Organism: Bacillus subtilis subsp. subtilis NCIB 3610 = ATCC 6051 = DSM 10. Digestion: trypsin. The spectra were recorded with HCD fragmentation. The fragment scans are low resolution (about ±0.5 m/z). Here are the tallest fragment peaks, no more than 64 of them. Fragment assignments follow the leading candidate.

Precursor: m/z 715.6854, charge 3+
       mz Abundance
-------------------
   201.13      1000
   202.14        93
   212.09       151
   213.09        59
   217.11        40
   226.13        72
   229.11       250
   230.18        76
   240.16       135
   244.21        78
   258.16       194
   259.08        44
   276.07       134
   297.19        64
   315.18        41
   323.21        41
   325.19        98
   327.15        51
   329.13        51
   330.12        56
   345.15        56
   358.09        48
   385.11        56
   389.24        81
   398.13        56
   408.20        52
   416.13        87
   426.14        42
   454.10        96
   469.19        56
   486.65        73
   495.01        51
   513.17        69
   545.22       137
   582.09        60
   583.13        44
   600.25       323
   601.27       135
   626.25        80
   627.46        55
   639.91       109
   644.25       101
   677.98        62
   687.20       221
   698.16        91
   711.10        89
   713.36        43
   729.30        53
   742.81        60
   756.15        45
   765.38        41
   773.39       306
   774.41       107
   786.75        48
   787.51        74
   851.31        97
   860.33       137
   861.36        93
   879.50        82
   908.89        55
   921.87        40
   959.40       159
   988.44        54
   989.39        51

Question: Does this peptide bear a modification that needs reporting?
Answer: No reportable modification.

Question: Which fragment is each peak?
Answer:
276.07: y2 +EK
389.24: y3 +I
600.25: y5 +PN
729.30: y6 +E
860.33: y7 +M
988.44: y8 +K
687.20: y12 2+
786.75: y14 2+ +AE
851.31: y15 2+ +K
959.40: y17 2+ +TD
639.91: y17 3+
229.11: b2 +DI
330.12: b3 +T
644.25: b6 +DKA
258.16: y2-H2O
626.25: b6-H2O
201.13: a2
545.22: a5
773.39: b14 2+ or b7
601.27: y5 isotope
861.36: y7 isotope

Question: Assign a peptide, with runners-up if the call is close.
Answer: DITDKAEPTGEKMEPNIEK, 99%